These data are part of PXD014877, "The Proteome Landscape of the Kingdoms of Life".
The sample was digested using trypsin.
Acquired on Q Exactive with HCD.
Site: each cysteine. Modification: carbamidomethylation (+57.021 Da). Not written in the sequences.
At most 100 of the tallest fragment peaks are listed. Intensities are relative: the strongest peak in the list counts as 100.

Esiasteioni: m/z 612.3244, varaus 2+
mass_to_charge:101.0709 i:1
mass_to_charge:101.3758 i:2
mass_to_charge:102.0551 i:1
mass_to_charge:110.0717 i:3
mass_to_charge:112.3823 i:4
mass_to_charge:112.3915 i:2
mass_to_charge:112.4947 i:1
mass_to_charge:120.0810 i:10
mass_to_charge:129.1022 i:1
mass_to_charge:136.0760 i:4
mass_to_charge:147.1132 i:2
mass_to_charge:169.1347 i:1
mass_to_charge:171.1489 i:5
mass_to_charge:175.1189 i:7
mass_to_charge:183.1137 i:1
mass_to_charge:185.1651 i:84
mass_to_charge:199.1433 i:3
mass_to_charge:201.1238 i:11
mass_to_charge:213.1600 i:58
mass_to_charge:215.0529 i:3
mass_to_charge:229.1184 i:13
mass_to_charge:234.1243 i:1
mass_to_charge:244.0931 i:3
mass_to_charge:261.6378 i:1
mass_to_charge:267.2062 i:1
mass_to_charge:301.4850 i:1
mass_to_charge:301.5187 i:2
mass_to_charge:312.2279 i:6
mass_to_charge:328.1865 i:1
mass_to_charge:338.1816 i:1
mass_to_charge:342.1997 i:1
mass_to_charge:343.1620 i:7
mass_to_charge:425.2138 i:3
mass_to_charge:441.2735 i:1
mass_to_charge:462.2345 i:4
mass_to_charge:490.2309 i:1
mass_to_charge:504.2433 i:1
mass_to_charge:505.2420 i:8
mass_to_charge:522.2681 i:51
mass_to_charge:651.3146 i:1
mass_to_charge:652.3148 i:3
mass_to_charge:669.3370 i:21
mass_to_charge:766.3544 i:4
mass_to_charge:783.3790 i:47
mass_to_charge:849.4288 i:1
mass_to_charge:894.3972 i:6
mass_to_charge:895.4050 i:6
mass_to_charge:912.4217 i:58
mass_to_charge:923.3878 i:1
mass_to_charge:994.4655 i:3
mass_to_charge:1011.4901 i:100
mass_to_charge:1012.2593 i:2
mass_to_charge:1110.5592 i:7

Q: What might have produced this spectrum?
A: LVVENFPSYR
Certainty: 99%

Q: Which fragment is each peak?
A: 1011.4901 -> y8, 185.1651 -> a2, 912.4217 -> y7, 213.1600 -> b2, 522.2681 -> y4, 783.3790 -> y6, 669.3370 -> y5, 229.1184 -> int(VE), 201.1238 -> int(VE-CO), 120.0810 -> Imm-F, 505.2420 -> y4-NH3, 1110.5592 -> y9, 343.1620 -> int(VEN), 175.1189 -> y1, 312.2279 -> b3, 171.1489 -> int(VV-CO), 766.3544 -> y6-NH3, 136.0760 -> Imm-Y, 994.4655 -> y8-NH3, 425.2138 -> y3, 199.1433 -> int(VV), 244.0931 -> int(EN), 652.3148 -> y5-NH3, 102.0551 -> Imm-E, 490.2309 -> int(VENF), 338.1816 -> y2, 328.1865 -> int(VVE), 441.2735 -> b4

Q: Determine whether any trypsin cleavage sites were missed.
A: No site was missed.

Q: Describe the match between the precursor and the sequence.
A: The theoretical value, m/z 612.3246, yields a relative error of -0.3 ppm.